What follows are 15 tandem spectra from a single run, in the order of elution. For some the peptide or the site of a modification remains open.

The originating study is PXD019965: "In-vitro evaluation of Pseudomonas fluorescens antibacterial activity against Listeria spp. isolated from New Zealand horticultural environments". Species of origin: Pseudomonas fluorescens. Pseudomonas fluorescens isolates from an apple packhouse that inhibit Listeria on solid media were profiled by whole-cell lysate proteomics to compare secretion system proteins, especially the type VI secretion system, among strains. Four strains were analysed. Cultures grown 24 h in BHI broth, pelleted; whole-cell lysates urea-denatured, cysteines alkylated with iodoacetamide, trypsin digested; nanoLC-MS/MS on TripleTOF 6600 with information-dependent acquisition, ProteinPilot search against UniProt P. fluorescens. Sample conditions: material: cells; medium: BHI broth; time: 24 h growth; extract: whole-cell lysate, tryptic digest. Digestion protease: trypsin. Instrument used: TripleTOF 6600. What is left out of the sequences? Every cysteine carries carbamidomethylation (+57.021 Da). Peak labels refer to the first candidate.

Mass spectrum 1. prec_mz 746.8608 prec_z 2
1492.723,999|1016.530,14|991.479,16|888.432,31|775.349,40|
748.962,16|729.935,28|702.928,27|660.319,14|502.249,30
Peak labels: 502.249 [y4+]; 660.319 [y6+ +SA]; 775.349 [y7+ +D]; 888.432 [y8+ +I]; 1016.530 [y9+ +K]; 991.479 [b9+]; 1492.723 [precursor+]
First choice: VDFDKIDSAPEEK
Certainty: 90%
Monoisotopic mass: 1491.7093 Da; Bonds covered: 5 of 12; Protein: Elongation factor Tu (tuf, C3K2X8); Precursor neutral mass: 1491.707 Da

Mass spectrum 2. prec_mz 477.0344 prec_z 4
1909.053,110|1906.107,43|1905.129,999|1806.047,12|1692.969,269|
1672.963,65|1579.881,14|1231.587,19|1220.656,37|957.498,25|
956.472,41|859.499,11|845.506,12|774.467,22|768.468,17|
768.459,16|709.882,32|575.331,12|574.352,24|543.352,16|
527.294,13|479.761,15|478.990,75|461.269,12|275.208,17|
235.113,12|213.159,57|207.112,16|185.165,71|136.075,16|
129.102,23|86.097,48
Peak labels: 275.208 [y2+ +KK]; 461.269 [y4+ +AD]; 574.352 [y5+ +L]; 774.467 [y7+ +TV]; 845.506 [y8+ +A]; 1579.881 [y15+]; 527.294 [y15+++]; 1692.969 [y16+ +L]; 1806.047 [y17+ +L]; 213.159 [b2+ +VL]; 129.102 [y1-H2O+]; 185.165 [a2+]; 86.097 [imm(L/I)]
First choice: VLLGPHVSEKATVLADKK
Certainty: 90%
Monoisotopic mass: 1904.1095 Da; Bonds covered: 8 of 17; Protein: Large ribosomal subunit protein uL23 (rplW, Q3K5Z0); Precursor neutral mass: 1904.108 Da

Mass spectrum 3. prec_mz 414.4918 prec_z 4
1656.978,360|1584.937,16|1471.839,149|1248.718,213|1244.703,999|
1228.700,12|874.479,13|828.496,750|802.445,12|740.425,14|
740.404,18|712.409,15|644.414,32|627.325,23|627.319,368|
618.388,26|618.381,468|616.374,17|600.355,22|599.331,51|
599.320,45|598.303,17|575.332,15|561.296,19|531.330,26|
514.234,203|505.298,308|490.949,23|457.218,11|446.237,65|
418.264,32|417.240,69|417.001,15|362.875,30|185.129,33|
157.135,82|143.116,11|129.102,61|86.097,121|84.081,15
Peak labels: 446.237 [y4+]; 802.445 [y7+ +EVK]; 490.949 [y13+++]; 185.129 [b2+ +AI]; 157.135 [a2+]; 84.081 [imm(K-NH3)]; 86.097 [imm(L/I)]
First choice: AIDKIQLAEVKPSSR
Certainty: 60%
Precursor neutral mass: 1653.938 Da

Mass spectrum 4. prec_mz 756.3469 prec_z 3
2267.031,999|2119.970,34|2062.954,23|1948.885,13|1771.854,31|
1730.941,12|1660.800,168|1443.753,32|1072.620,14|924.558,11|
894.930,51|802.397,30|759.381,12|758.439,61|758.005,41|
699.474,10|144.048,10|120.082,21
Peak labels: 1072.620 [y9+]; 1443.753 [y13+]; 802.397 [y14++ +C]; 1660.800 [y15+ +G]; 894.930 [y16++ +Q]; 1948.885 [y17+ +C]; 2062.954 [y19+ +GG]; 2119.970 [y20+ +G]; 1771.854 [y16-NH3+]; 2267.031 [precursor+]; 120.082 [imm(F)]
First choice: FGGGCQGCGQADVTLREGIER
Certainty: 90%
Monoisotopic mass: 2266.0219 Da; Bonds covered: 8 of 20; Protein: Fe/S biogenesis protein NfuA (nfuA, C3K9S0); Precursor neutral mass: 2266.019 Da

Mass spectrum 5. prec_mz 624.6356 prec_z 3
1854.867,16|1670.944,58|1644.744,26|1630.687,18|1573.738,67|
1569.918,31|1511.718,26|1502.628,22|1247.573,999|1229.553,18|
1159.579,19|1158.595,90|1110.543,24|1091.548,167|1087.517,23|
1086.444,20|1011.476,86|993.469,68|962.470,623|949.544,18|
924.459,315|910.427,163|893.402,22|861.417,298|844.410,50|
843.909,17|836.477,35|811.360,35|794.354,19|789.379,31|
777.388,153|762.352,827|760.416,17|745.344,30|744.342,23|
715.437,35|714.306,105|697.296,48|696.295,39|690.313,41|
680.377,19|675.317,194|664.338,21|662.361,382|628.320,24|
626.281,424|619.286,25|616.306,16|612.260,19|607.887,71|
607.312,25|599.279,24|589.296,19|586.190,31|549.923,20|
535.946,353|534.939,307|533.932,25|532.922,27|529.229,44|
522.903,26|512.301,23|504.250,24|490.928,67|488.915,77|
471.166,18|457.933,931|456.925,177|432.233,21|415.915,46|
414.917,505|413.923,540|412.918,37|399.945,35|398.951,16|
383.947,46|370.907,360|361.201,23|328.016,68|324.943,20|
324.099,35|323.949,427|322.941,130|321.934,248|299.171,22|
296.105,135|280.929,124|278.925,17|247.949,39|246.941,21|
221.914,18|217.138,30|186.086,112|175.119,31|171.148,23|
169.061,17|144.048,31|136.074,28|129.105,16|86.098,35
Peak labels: 175.119 [y1+ +R]; 361.201 [y2+ +W]; 432.233 [y3+ +A]; 675.317 [y5+ +EN]; 762.352 [y6+ +S]; 861.417 [y7+ +V]; 962.470 [y8+ +T]; 1158.595 [y10+ +PV]; 1573.738 [y14+]; 843.909 [y15++ +I]; 186.086 [b2+ +GQ]; 299.171 [b3+ +I]; 599.279 [b6+ +GEN]; 714.306 [b7+ +D]; 811.360 [b8+ +P]; 910.427 [b9+ +V]; 1011.476 [b10+ +T]; 1110.543 [b11+ +V]; 744.342 [y6-H2O+]; 169.061 [b2-NH3+]; 696.295 [b7-H2O+]; 893.402 [b9-NH3+]; 993.469 [b10-H2O+]; 86.098 [imm(L/I)]
First choice: GQIGENDPVTVSENAWR
Certainty: 85%
Not ruled out: GQLGENDPVTVSENAWR (10%)
These differ only by I and L, which have the same mass.
Monoisotopic mass: 1870.8810 Da; Bonds covered: 12 of 16; Precursor neutral mass: 1870.885 Da

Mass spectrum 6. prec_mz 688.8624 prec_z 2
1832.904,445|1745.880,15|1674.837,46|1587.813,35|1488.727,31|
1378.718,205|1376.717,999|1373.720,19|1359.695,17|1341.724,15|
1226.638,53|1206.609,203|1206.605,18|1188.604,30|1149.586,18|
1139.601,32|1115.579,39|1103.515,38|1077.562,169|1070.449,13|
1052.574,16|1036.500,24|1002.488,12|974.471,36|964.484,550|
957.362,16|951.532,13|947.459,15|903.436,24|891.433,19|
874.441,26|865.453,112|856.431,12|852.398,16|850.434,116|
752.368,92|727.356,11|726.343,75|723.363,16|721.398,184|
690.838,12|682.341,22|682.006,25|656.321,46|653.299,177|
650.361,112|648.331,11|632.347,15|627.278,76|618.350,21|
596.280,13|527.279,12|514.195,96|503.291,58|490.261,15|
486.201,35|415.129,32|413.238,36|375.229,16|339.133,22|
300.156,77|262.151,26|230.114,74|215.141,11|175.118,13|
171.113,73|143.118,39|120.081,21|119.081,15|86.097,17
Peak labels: 175.118 [y1+ +R]; 262.151 [y2+ +S]; 375.229 [y3+ +I]; 503.291 [y4+ +Q]; 650.361 [y5+ +F]; 721.398 [y6+ +A]; 850.434 [y7+ +E]; 964.484 [y8+ +N]; 1077.562 [y9+ +I]; 1206.609 [y10+ +E]; 171.113 [b2+ +AV]; 300.156 [b3+ +E]; 413.238 [b4+ +I]; 527.279 [b5+ +N]; 656.321 [b6+ +E]; 727.356 [b7+ +A]; 874.441 [b8+ +F]; 1002.488 [b9+ +Q]; 1115.579 [b10+ +I]; 632.347 [y5-H2O+]; 947.459 [y8-NH3+]; 1188.604 [y10-H2O+]; 856.431 [b8-H2O+]; 143.118 [a2+]; 1376.717 [precursor+]; 86.097 [imm(L/I)]; 120.081 [imm(F)]
First choice: AVEINEAFQISR
Certainty: 99%
Monoisotopic mass: 1375.7096 Da; Bonds covered: 10 of 11; Protein: Probable malate:quinone oxidoreductase (mqo, C3K5I7); Precursor neutral mass: 1375.710 Da
Probably mixed in: TQSASVDFSSTSFVKEVSR (3+), giving 230.114 [b2+]; 490.261 [y4+]; 1052.574 [y9+]; 1139.601 [y10+]; 1226.638 [y11+]; 1488.727 [y13+]; 1674.837 [y15+]; 1832.904 [y17+]

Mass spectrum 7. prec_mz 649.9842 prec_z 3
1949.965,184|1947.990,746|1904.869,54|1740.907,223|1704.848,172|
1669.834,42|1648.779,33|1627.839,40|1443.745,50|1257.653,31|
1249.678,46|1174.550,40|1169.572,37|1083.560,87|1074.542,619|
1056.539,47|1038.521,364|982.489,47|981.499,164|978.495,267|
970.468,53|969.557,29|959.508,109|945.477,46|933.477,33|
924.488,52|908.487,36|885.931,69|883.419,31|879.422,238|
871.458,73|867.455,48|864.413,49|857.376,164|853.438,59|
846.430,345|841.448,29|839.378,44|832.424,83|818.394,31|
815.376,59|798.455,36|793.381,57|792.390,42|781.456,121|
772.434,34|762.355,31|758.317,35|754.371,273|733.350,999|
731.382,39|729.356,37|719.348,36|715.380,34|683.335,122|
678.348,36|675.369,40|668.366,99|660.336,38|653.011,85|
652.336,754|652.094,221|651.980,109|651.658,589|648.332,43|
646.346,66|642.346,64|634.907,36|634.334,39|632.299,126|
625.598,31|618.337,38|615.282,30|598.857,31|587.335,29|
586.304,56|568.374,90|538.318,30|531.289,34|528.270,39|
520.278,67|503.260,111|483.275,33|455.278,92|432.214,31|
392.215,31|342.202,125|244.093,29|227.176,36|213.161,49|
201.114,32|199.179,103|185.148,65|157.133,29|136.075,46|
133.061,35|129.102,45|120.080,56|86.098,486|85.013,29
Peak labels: 792.390 [y6+]; 879.422 [y7+ +S]; 978.495 [y8+ +V]; 1704.848 [y14+]; 244.093 [b2+ +DQ]; 758.317 [b6+]; 857.376 [b7+ +V]; 970.468 [b8+ +I]; 129.102 [y1-H2O+]; 1074.542 [y9-NH3+]; 1443.745 [y12-NH3+]; 839.378 [b7-H2O+]; 86.098 [imm(L/I)]; 120.080 [imm(F)]; 136.075 [imm(Y)]
First choice: DQDENRVIVSYTYAFK
Certainty: 90%
Monoisotopic mass: 1946.9374 Da; Bonds covered: 6 of 15; Precursor neutral mass: 1946.931 Da
Probably mixed in: LIDLLTEAQER (2+), giving 227.176 [b2+]; 342.202 [b3+]; 503.260 [y4+]; 568.374 [b5+]; 632.299 [y5+]; 733.350 [y6+]; 846.430 [y7+]

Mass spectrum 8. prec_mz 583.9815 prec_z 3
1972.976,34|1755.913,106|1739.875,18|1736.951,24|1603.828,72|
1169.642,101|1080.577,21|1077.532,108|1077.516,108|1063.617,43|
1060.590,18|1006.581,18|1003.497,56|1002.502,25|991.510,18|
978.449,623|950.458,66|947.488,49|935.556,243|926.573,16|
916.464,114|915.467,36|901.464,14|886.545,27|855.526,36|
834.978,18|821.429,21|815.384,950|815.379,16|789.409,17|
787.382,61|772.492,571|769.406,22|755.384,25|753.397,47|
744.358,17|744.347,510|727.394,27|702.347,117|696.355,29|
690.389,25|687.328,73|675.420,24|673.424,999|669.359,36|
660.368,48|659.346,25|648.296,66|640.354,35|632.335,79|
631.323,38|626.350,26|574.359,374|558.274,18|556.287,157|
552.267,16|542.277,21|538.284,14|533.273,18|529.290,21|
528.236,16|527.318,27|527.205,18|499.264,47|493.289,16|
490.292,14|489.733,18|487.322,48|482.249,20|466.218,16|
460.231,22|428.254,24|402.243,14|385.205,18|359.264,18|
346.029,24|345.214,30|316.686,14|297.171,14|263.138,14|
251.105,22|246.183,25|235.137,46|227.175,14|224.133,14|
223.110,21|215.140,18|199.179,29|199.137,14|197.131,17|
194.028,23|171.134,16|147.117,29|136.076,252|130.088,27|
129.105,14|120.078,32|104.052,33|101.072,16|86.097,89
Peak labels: 246.183 [y2+ +VK]; 359.264 [y3+ +L]; 487.322 [y4+ +Q]; 574.359 [y5+ +S]; 673.424 [y6+ +V]; 772.492 [y7+ +V]; 935.556 [y8+ +Y]; 1006.581 [y9+ +A]; 1063.617 [y10+ +G]; 626.350 [y12++ +GM]; 499.264 [b4+]; 556.287 [b5+ +G]; 687.328 [b6+ +M]; 744.347 [b7+ +G]; 815.384 [b8+ +A]; 978.449 [b9+ +Y]; 489.733 [b9++]; 1077.516 [b10+ +V]; 1603.828 [b15+]; 130.088 [y1-NH3+]; 744.358 [b14-NH3++]; 950.458 [a9+]; 263.138 [internal YV]; 428.254 [internal VSQL]; 86.097 [imm(L/I)]; 101.072 [imm(Q)]; 104.052 [imm(M)]; 136.076 [imm(Y)]
First choice: RLNDGMGAYVVSQLVK
Certainty: 99%
Monoisotopic mass: 1748.9243 Da; Bonds covered: 12 of 15; Protein: WbpA protein (wbpA, A0A0D0TIM0); Precursor neutral mass: 1748.923 Da

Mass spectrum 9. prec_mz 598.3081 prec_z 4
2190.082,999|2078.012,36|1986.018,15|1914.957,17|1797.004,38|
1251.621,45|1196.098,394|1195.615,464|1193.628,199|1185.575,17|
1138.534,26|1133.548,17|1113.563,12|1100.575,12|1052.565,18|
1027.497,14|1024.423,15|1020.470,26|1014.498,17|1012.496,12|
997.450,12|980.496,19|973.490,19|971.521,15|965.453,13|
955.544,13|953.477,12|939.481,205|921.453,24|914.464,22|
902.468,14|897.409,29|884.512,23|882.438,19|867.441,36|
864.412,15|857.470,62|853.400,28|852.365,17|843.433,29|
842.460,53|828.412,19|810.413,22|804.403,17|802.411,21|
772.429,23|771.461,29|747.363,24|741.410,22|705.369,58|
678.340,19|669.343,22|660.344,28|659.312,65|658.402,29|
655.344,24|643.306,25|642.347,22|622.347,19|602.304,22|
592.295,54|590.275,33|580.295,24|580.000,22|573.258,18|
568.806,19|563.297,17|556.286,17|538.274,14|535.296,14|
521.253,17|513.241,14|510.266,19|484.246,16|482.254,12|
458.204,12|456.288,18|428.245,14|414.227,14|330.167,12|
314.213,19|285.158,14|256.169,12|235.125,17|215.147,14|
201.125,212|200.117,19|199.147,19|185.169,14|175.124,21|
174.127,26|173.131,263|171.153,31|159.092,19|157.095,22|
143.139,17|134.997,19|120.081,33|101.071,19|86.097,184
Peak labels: 175.124 [y1+ +R]; 521.253 [y4+ +NMT]; 592.295 [y5+ +A]; 705.369 [y6+ +L]; 939.481 [y8+ +PH]; 1052.565 [y9+ +L]; 655.344 [y11++ +EQ]; 828.412 [y14++ +SQM]; 953.477 [y16++ +LH]; 2190.082 [y19+ +LGN]; 201.125 [b2+ +TV]; 314.213 [b3+ +L]; 843.433 [b15++]; 173.131 [a2+]; 1195.615 [precursor++]; 285.158 [internal LGN]; 86.097 [imm(L/I)]; 101.071 [imm(Q)]
First choice: TVLGNLHSQMEQLPHLANMTR
Certainty: 99%
Monoisotopic mass: 2389.1995 Da; Bonds covered: 11 of 20; Protein: Probable protein kinase UbiB (ubiB, C3K8U2); Precursor neutral mass: 2389.203 Da

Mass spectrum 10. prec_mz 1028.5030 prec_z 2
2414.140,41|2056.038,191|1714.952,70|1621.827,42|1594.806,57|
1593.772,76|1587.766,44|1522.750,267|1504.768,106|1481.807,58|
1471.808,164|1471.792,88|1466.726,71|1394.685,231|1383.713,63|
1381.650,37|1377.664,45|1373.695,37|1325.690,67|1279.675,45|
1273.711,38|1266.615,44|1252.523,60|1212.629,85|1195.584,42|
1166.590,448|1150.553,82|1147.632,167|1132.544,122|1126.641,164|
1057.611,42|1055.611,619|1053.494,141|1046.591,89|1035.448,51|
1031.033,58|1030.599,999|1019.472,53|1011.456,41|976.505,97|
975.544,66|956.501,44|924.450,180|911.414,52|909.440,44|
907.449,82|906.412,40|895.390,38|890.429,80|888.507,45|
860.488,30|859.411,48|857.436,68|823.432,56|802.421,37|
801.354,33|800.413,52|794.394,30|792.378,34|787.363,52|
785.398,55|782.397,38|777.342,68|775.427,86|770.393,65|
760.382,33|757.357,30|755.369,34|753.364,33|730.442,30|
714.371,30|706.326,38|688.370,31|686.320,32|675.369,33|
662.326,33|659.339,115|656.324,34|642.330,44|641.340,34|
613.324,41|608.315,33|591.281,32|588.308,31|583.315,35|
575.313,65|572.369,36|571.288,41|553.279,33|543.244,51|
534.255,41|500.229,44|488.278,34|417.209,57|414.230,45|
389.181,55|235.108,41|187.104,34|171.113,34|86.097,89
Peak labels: 608.315 [y5+]; 924.450 [y8+ +TNT]; 1053.494 [y9+ +E]; 1166.590 [y10+ +L]; 1279.675 [y11+ +I]; 1394.685 [y12+ +D]; 1522.750 [y14+ +GA]; 1593.772 [y15+ +A]; 235.108 [b2+ +AY]; 534.255 [b5+ +LDA]; 591.281 [b6+ +G]; 662.326 [b7+ +A]; 777.342 [b8+ +D]; 890.429 [b9+ +I]; 1132.544 [b11+ +LE]; 1377.664 [y12-NH3+]; 1504.768 [y14-H2O+]; 753.364 [y14-NH3++]; 86.097 [imm(L/I)]
First choice: AYLDAGADILETNTFNATR
Certainty: 99%
Monoisotopic mass: 2054.9909 Da; Bonds covered: 10 of 18; Precursor neutral mass: 2054.991 Da

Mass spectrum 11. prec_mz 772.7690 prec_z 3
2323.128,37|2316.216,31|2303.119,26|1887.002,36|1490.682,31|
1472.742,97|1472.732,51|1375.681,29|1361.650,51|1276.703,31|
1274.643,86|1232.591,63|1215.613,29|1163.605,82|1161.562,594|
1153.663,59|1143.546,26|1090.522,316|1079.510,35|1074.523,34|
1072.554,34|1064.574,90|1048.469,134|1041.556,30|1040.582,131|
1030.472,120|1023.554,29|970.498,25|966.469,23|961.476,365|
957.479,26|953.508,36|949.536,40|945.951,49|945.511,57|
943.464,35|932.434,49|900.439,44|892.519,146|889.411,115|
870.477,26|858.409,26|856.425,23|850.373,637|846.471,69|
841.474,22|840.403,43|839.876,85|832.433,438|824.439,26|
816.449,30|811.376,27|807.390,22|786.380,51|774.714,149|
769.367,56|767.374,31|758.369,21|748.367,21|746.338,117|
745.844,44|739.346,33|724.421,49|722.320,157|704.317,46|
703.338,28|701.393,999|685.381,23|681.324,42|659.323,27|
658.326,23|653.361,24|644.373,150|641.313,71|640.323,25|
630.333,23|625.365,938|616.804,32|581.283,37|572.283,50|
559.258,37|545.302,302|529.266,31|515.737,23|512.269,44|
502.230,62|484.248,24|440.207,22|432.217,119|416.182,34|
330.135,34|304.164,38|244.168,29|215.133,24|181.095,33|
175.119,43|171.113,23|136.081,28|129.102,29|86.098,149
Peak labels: 625.365 [y6+]; 724.421 [y7+ +V]; 892.519 [y9+ +PA]; 949.536 [y10+ +G]; 1064.574 [y11+ +D]; 1276.703 [y13+ +IV]; 171.113 [b2+ +VA]; 841.474 [b9+]; 1040.582 [b11+ +QA]; 1153.663 [b12+ +I]; 129.102 [y1-H2O+]; 824.439 [b9-NH3+]; 1023.554 [b11-NH3+]; 86.098 [imm(L/I)]
First choice: VAALLNSTAQAIVDGPAVPPVQGK
Certainty: 90%
Monoisotopic mass: 2315.2849 Da; Bonds covered: 9 of 23; Protein: Transcription regulator PadR N-terminal domain-containing protein (PS683_02778, A0A5E6MP65); Precursor neutral mass: 2315.285 Da

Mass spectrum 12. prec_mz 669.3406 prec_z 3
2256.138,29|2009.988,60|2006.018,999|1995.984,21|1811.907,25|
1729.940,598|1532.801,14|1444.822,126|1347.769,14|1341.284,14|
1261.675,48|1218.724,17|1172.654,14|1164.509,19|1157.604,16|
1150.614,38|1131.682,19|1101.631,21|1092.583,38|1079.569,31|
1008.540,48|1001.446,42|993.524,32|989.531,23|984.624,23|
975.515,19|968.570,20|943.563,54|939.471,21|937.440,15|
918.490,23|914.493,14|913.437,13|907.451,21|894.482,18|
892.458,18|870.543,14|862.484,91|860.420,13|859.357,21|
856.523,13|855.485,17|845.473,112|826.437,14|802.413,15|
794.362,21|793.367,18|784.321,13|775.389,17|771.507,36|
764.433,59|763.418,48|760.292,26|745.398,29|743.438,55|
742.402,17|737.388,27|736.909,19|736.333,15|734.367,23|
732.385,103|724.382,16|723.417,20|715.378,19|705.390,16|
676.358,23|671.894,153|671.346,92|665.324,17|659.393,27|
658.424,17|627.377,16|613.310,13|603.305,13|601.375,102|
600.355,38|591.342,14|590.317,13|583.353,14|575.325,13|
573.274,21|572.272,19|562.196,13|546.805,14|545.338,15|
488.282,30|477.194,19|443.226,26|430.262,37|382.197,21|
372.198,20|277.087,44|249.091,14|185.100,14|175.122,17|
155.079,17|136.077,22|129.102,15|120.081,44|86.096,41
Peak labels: 175.122 [y1+ +R]; 545.338 [y4+ +KEI]; 658.424 [y5+ +I]; 771.507 [y6+ +L]; 984.624 [y8+ +NV]; 1131.682 [y9+ +F]; 1218.724 [y10+ +S]; 1347.769 [y11+ +E]; 1444.822 [y12+ +P]; 1729.940 [y15+ +PGM]; 277.087 [b2+ +M[Oxidation]E]; 562.196 [b5+ +PGM]; 907.451 [b16-H2O++]; 249.091 [a2+]; 2006.018 [precursor+]; 86.096 [imm(L/I)]; 120.081 [imm(F)]
First choice: M[Oxidation]EPGMPESFNVLIKEIR
Certainty: 98%
Monoisotopic mass: 2005.0013 Da; Bonds covered: 10 of 16; Protein: DNA-directed RNA polymerase subunit beta (rpoB, Q3K5Y1); Precursor neutral mass: 2005.000 Da
Probably mixed in: GM[Oxidation]NASPEGVAAYLTENAGKL (3+), giving 760.292 [b8+]; 845.473 [y8+]; 1001.446 [b11+]; 1008.540 [y9+]; 1150.614 [y11+]; 1164.509 [b12+]; 1532.801 [y15+]

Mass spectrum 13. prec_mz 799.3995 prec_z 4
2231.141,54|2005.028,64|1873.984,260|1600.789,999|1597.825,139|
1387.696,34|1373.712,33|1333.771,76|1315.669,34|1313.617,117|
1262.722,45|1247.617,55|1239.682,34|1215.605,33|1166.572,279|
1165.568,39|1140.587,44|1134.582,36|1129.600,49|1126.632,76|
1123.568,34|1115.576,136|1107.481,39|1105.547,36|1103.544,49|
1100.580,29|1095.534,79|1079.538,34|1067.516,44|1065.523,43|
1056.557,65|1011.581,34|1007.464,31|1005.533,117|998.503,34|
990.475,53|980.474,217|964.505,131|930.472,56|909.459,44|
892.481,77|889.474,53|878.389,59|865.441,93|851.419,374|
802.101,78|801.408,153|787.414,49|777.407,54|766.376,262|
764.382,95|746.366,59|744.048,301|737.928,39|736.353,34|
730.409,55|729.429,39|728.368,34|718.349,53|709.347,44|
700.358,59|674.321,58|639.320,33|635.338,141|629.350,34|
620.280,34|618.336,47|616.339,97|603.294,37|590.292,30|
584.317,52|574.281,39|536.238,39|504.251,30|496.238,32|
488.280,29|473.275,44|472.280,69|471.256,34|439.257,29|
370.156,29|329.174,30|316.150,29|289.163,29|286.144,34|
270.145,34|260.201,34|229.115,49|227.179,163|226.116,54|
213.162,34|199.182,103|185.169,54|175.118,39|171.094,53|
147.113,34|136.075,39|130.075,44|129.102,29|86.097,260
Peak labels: 147.113 [y1+ +K]; 260.201 [y2+ +L]; 472.280 [y4+ +PD]; 635.338 [y5+ +Y]; 764.382 [y6+ +E]; 851.419 [y7+ +S]; 964.505 [y8+ +L]; 1095.534 [y9+ +M]; 1166.572 [y10+ +A]; 990.475 [y18++]; 213.162 [b2+ +IV]; 616.339 [b6+]; 1215.605 [b11+]; 129.102 [y1-H2O+]; 746.366 [y6-H2O+]; 1313.617 [b12-NH3+]; 86.097 [imm(L/I)]; 136.075 [imm(Y)]
First choice: IVSTQSGNWEIDQGQKVASAMLSEYPDLK
Certainty: 45%
Not ruled out: IVSTQSGNWEIDQGQKVASAMLSEYPDIK (45%)
These differ only by I and L, which have the same mass.
Precursor neutral mass: 3193.569 Da

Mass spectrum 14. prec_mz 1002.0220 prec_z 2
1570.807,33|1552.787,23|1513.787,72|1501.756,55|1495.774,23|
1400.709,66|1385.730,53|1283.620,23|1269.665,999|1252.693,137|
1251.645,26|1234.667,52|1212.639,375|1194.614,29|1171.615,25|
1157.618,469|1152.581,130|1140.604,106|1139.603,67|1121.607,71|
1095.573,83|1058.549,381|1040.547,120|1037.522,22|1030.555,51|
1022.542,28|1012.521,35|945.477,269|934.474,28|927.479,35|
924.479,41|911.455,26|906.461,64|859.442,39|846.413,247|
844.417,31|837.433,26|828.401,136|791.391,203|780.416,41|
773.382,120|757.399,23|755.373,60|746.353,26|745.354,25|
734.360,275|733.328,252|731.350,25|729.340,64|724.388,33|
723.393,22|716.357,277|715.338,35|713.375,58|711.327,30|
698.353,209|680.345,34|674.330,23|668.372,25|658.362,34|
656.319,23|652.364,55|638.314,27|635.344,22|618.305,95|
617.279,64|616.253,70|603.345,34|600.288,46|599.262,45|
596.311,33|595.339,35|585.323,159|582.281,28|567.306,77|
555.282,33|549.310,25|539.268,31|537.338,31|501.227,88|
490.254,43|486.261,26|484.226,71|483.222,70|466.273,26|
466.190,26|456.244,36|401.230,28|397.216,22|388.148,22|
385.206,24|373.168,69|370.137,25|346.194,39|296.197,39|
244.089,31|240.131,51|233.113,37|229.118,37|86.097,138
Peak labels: 233.113 [y2+ +DV]; 346.194 [y3+ +L]; 490.254 [y5+ +GS]; 618.305 [y6+ +Q]; 733.328 [y7+ +D]; 846.413 [y8+ +I]; 1212.639 [y12+]; 1269.665 [y13+ +G]; 1400.709 [y14+ +M]; 1501.756 [y15+ +T]; 791.391 [b8+]; 945.477 [b10+ +PG]; 1058.549 [b11+ +L]; 1157.618 [b12+ +V]; 1385.730 [b14+ +ID]; 1513.787 [b15+ +Q]; 1570.807 [b16+ +G]; 600.288 [y6-H2O+]; 828.401 [y8-H2O+]; 927.479 [y9-H2O+]; 1194.614 [y12-H2O+]; 1251.645 [y13-H2O+]; 296.197 [b3-H2O+]; 585.323 [b6-H2O+]; 716.357 [b7-H2O+]; 773.382 [b8-H2O+]; 1040.547 [b11-H2O+]; 1139.603 [b12-H2O+]; 1252.693 [b13-H2O+]; 1495.774 [b15-H2O+]; 1552.787 [b16-H2O+]; 1030.555 [a11+]; 229.118 [internal ID]; 373.168 [internal GSLD]; 456.244 [internal VIDQ]; 595.339 [internal PGLVID]; 86.097 [imm(L/I)]
First choice: VTLSTTMGPGLVIDQGSLDV
Certainty: 99%
Monoisotopic mass: 2002.0293 Da; Bonds covered: 13 of 19; Protein: Large ribosomal subunit protein uL1 (rplA, C3K2Y6); Precursor neutral mass: 2002.029 Da

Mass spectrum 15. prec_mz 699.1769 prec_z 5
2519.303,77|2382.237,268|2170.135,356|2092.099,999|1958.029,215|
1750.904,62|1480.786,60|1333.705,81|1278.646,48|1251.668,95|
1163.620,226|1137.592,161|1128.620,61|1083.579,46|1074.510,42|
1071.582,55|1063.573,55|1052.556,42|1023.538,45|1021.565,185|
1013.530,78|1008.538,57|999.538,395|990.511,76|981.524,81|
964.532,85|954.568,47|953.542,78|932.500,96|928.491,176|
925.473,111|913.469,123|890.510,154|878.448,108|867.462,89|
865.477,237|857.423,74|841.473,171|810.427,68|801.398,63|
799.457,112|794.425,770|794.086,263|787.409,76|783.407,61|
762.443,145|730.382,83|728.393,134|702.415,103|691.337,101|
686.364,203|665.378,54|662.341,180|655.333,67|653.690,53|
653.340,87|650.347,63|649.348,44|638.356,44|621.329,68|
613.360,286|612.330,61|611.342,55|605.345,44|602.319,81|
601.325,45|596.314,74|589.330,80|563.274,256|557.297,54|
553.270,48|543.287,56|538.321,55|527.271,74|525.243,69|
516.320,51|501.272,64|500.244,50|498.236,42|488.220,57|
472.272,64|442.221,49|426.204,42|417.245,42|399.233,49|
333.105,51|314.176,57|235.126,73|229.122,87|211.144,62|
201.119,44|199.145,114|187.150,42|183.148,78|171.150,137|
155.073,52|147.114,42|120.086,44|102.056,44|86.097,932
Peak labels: 1480.786 [y13+]; 1958.029 [y17+]; 653.340 [y17+++]; 2170.135 [y19+ +PD]; 794.086 [y21+++ +PI]; 199.145 [b2+ +VV]; 686.364 [b7+]; 799.457 [b8+ +I]; 928.491 [b9+ +E]; 999.538 [b10+ +A]; 981.524 [b10-H2O+]; 1750.904 [b17-H2O+]; 171.150 [a2+]; 86.097 [imm(L/I)]; 102.056 [imm(E)]
First choice: VVSTLADIEALPIPDPHKDLGYVMDAVSTIRR
Certainty: 90%
Monoisotopic mass: 3490.8494 Da; Bonds covered: 9 of 31; Protein: Uroporphyrinogen decarboxylase (hemE, Q3KJ97); Precursor neutral mass: 3490.848 Da
Probably mixed in: TGEGKTLVATLGVYLNALSGK (3+), giving 147.114 [y1+]; 589.330 [y6+]; 702.415 [y7+]; 865.477 [y8+]; 1021.565 [y10+]; 1128.620 [b12+]